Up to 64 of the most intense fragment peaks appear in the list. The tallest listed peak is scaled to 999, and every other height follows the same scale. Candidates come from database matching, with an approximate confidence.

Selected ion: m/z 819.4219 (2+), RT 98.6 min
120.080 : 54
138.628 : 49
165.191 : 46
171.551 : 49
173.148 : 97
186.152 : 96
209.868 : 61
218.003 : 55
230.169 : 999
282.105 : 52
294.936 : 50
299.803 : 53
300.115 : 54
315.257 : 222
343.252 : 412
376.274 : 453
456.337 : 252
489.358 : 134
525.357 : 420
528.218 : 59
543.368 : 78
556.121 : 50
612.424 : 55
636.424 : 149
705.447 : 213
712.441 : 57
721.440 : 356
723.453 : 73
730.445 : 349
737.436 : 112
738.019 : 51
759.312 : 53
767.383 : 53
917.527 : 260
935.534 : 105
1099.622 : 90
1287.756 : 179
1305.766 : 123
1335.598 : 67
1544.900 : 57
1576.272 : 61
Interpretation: [+229.1629]-ILS[+79.9663]PDS[+79.9663]FIK[+229.1629]
Reliability: 99%
Next best: n/a
Mods: a TMT 6/10/11-plex tag on the N-terminus, phosphorylation on S3, phosphorylation on S6 and a TMT 6/10/11-plex tag on K9
Theoretical neutral mass: 1636.8284 Da
Mass error: +0.5 ppm
Backbone bonds with an ion: 5 of 8
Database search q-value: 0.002
Protein: Abnormal spindle-like microcephaly-associated protein (ASPM, Q8IZT6)
Protein positions: 365-373
Neutral mass: 1636.829 Da
Stretches of unproven order: S3-S6
Fragment annotation:
  120.08 imm F
  230.17 tag ion
  315.26 a1
  343.25 b1
  376.27 y1
  456.34 b2
  489.36 y2
  525.36 b3-H3PO4
  636.42 y3
  705.45 y4-H3PO4
  737.44 b5-H3PO4
  917.53 y6-H3PO4

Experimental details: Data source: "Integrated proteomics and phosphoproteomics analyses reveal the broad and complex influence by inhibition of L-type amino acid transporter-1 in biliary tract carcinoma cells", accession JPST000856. Sample organism: Homo sapiens. The peptides result from digestion with trypsin. The experiment used Q Exactive as its mass spectrometer.